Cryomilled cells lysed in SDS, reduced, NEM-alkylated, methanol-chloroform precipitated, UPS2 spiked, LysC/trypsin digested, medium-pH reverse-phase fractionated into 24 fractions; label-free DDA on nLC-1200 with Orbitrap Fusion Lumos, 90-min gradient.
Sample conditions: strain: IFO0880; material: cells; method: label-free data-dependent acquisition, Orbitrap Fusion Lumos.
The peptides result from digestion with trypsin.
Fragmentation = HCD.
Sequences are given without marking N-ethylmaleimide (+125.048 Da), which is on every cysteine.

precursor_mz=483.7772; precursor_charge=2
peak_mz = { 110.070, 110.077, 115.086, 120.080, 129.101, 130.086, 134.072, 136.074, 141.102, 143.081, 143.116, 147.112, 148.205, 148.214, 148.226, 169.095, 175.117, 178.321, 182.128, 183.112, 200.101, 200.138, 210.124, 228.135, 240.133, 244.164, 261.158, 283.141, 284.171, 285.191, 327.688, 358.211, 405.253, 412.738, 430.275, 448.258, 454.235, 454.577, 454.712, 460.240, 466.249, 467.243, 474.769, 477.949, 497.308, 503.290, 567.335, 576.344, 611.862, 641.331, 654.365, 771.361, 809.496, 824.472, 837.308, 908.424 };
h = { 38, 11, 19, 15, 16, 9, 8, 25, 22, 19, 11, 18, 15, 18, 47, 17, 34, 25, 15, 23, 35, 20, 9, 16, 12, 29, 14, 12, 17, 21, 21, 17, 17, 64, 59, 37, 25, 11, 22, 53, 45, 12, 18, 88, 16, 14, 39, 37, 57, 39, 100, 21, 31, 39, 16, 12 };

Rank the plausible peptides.
AAGLSHGVVR
Reliability: near certain, 99%

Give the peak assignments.
110.070: Imm-H
115.086: a_2
143.081: b_2
175.117: y_1
200.101: b_3
284.171: y_5++
327.688: y_6++
412.738: y_8++
430.275: y_4
448.258: y_9++
474.769: precursor-H2O++
567.335: y_5
654.365: y_6
824.472: y_8

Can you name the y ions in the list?
y1, y4, y5, y6, y8 and y9.